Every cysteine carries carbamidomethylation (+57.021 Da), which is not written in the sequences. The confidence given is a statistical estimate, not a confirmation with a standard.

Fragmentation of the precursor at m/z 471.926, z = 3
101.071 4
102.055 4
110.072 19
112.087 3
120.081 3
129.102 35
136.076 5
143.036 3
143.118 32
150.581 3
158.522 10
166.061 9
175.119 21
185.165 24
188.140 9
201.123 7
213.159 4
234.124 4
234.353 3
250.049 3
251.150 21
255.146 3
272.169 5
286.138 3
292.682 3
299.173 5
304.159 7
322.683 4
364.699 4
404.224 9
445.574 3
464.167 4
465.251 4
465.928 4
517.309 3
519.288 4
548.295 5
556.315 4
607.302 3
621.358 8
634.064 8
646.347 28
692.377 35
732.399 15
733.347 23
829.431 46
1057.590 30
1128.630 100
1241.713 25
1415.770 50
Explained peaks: 102.06: E immonium; 112.09: R-NH3 immonium; 175.12: y1; 286.14: b3; 322.68: y6++; 465.25: y8++; 621.36: y11++; 1057.59: y9; 1128.63: y10; 1241.71: y11
Proposed peptide: GDLAKREPGMLAR (99%)
Molecular formula: C59H104N20O18S
Share of listed intensity explained: 30%
Backbone bonds with an ion: 6 of 12
Order taken from the database: G1-D2, R6-E7, P8-A12

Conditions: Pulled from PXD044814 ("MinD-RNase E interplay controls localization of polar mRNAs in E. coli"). Organism(s): Escherichia coli. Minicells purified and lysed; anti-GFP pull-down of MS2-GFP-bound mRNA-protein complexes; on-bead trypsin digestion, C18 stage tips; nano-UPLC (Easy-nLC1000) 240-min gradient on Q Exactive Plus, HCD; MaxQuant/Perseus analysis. Experimental condition: strain: chi1488 (minicell-producing); material: minicells (cell poles); extract: anti-GFP pull-down of MS2-GFP-bound RNA, on-bead tryptic digest. Digestion: trypsin. Source instrument: Q Exactive Plus. The peak lists were processed by MaxQuant, which moves fragments of known charge to their 1+ m/z.